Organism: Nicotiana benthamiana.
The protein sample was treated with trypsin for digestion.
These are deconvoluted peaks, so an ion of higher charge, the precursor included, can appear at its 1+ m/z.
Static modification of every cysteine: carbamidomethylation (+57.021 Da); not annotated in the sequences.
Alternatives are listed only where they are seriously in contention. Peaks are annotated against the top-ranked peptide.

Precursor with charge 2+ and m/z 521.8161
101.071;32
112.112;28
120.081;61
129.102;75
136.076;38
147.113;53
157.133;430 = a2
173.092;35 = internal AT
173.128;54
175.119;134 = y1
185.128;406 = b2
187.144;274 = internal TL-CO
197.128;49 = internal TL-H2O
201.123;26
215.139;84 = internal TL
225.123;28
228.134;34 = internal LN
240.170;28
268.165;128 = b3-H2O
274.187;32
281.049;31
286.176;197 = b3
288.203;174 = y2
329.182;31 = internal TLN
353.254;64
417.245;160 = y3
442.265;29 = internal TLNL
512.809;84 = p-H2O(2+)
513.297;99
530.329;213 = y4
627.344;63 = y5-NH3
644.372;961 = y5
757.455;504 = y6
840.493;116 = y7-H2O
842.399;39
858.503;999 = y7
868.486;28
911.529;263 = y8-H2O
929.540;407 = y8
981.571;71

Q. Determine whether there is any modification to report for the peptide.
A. The answer is no.

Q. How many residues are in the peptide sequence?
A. The peptide is 9 residues long.

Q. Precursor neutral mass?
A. 1041.618 Da, the result of (m/z minus 1.00728) times 2.

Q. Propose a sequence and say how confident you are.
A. LATLNLELR
Reliability: secure

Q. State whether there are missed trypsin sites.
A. Count: 0.